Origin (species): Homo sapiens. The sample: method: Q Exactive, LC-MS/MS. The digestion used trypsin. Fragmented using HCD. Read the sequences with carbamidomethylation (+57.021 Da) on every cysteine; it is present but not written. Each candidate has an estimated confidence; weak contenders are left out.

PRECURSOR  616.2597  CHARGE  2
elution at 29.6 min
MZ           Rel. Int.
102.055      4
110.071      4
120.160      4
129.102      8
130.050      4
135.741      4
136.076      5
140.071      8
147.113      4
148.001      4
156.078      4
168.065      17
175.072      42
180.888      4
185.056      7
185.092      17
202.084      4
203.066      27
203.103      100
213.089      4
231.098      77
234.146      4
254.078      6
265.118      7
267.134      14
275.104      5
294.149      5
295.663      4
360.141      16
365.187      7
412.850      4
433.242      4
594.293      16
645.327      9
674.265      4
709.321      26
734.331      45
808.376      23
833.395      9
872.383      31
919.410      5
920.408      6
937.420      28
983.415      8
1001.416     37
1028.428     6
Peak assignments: 102.055 -> imm(E) | 129.102 -> y1-H2O | 136.076 -> imm(Y) | 147.113 -> y1 | 203.103 -> a2 | 213.089 -> b2-H2O | 231.098 -> b2 | 294.149 -> y2 | 360.141 -> b3 | 365.187 -> y3 | 594.293 -> y5 | 709.321 -> y6 | 872.383 -> y7 | 983.415 -> y8-H2O
Suggested sequence: TEEYDTQAM(+15.99)K (99%)
Modifications: oxidation on M9; Chemical formula: C50H78N12O22S; Calculated monoisotopic mass: 1230.5074 Da; Explained intensity: 46%; From protein: Lipid scramblase CLPTM1L (CLPTM1L, Q96KA5); Taxon: Homo sapiens; Precursor neutral mass: 1230.505 Da; Order not shown by the fragments: T1-E2, T6-Q7